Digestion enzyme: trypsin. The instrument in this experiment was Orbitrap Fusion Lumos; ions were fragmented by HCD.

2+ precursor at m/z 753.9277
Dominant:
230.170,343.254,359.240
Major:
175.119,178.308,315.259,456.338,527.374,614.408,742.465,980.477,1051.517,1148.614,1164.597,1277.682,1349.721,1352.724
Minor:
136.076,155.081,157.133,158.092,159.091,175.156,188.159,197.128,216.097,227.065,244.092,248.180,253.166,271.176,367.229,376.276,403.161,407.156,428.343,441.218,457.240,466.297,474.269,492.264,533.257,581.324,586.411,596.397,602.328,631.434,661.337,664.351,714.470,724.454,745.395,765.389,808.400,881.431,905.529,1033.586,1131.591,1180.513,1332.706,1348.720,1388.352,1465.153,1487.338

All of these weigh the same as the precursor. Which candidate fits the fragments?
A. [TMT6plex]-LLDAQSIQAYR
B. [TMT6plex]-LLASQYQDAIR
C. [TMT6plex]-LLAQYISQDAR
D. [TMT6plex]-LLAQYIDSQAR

Pick B, [TMT6plex]-LLASQYQDAIR. Count of matched b and y ions: 5 for A, 16 for B, 7 for C and 7 for D.

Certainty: very high, 99%
Ions assigned:
136.076,Imm-Y
158.092,y1-NH3
175.119,y1
216.097,SQ internal
230.170,cleaved tag
244.092,QD internal
271.176,y2-NH3
315.259,a1
343.254,b1
359.240,y3
407.156,YQD internal
428.343,a2
456.338,b2
457.240,y4-NH3
474.269,y4
527.374,b3
586.411,a4
596.397,b4-H2O
602.328,y5
614.408,b4
714.470,a5
724.454,b5-H2O
742.465,b5
765.389,y6
905.529,b6
980.477,y8
1033.586,b7
1051.517,y9
1131.591,b8-NH3
1148.614,b8
1164.597,y10